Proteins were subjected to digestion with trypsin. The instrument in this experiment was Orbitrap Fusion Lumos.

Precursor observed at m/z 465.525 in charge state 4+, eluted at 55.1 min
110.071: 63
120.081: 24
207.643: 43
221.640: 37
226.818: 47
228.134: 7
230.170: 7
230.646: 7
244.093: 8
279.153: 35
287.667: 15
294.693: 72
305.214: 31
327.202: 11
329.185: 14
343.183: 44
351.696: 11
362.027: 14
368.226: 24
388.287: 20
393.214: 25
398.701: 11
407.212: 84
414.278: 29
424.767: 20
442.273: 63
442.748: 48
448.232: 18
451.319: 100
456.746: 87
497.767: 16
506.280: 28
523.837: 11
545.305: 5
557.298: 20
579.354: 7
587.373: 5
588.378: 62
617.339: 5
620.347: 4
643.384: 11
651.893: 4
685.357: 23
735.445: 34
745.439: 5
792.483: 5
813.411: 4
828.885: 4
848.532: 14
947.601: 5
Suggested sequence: [TMTpro]-HN[Deamidated]QQVVLFHK[TMTpro]
Reliability: 99%
PTMs: a TMTpro tag on the N-terminus, deamidation on N2 and a TMTpro tag on K10 | Theoretical neutral mass: 1858.0710 Da | Backbone bonds with an ion: 9 of 9 | Precursor neutral mass: 1858.071 Da | Residues the ladder does not order: none
Fragment annotation:
110.071,immonium H
120.081,immonium F
221.640,b1++
228.134,int(QV)
244.093,int(N[Deamidated]Q)
279.153,b2++
294.693,y2++
305.214,tag ion
327.202,int(QVV)
343.183,b3++
368.226,y3++
398.701,b4-NH3++
407.212,b4++
414.278,a1
424.767,y4++
442.273,b1
448.232,b5-NH3++
451.319,y1
456.746,b5++
497.767,b6-NH3++
506.280,b6++
523.837,y6++
557.298,b2
579.354,y7-NH3++
588.378,y2
643.384,y8-NH3++
651.893,y8++
685.357,b3
735.445,y3
813.411,b4
848.532,y4
947.601,y5